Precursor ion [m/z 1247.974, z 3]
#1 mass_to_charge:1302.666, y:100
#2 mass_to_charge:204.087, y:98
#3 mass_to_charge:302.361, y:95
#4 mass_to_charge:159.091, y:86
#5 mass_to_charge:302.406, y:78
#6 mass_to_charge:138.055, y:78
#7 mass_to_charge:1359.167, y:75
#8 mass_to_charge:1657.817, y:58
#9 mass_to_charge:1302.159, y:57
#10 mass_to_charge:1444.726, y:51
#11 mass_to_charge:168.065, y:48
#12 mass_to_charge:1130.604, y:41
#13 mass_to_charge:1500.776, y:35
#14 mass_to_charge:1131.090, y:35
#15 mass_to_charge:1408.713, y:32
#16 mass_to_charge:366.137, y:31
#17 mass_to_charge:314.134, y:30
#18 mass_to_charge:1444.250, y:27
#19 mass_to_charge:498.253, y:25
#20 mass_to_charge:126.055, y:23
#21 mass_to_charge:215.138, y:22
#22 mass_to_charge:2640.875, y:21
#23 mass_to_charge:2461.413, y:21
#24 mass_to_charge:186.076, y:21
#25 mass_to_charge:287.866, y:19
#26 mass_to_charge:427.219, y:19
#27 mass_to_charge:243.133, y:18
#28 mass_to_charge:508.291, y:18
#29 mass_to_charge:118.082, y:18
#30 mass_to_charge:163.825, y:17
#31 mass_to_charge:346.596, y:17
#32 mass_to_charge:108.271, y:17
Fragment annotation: 508.291: y8²⁺ | 1130.604: y19²⁺ | 1302.159: y22²⁺ +PMD | 1359.167: y23²⁺ +N | 1408.713: y24²⁺ +V | 1444.250: y25²⁺ +A | 1500.776: y26²⁺ +L | 243.133: b2 +LE | 215.138: a2 | 314.134: PTD internal | 427.219: PTDL internal | 498.253: PTDLA internal | 159.091: imm W | 1131.090: y19²⁺ isotope | 1302.666: y22²⁺ isotope
Peptide: LEWPTDLAVNPMDNSLYVLDNNIVLQISENRR
Probability: 0.90
Other candidates: none close
Modifications: none; Intensity explained: 47%; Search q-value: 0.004; Residues whose order the peaks leave open: L1-E2, W3-D6, P11-D13, N14-V24, L25-R32

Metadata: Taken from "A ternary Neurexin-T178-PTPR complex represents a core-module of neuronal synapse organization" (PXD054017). Species listed for the study: Mus musculus and Rattus norvegicus. The sample: material: brain membrane fraction; treatment: none (input membranes); method: Q Exactive HF-X, HCD top25. The proteins were cleaved with trypsin. The spectra were recorded with HCD fragmentation.